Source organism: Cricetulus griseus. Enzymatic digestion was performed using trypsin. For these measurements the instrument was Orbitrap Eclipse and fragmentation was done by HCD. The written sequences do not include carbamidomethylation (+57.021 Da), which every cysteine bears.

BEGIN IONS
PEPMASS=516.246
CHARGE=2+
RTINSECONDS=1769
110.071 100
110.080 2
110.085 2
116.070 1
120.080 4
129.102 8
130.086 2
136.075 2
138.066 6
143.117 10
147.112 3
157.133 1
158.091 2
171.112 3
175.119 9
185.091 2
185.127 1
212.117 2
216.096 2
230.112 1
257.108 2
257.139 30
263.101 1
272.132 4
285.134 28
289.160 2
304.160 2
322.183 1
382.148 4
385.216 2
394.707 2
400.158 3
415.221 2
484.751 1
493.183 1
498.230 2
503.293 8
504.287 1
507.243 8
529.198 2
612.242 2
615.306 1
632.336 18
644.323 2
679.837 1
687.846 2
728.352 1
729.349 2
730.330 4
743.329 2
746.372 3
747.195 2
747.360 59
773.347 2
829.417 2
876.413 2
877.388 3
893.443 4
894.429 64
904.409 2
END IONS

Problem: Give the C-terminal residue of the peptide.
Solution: That is arginine (R).

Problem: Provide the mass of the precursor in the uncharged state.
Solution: Taking the proton mass 1.00728 off the m/z and then multiplying by 2 gives 1030.477 Da.

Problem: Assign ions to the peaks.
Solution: imm(H) (110.071); imm(F) (120.080); y1-NH3 (158.091); y1 (175.119); a2 (257.139); int(FD) (263.101); y2-NH3 (272.132); b2 (285.134); y2 (289.160); b3-H2O (382.148); y3-NH3 (385.216); b3 (400.158); y4 (503.293); precursor-H2O++ (507.243); b4 (529.198); b5-H2O (612.242); y5-NH3 (615.306); y5 (632.336); y6-H2O (729.349); y6-NH3 (730.330); b6 (743.329); y6 (747.360); y7-H2O (876.413); y7-NH3 (877.388); y7 (894.429)

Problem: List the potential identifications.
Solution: HFDETINR (very high)

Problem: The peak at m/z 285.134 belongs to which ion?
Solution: It is b2 at m/z 285.134: the first 2 residues (HF), charge 1+.

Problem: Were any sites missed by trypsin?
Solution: No missed sites.

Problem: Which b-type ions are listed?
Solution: b2, b3, b4 and b6.

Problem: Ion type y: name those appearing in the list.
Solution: y1, y2, y4, y5, y6 and y7.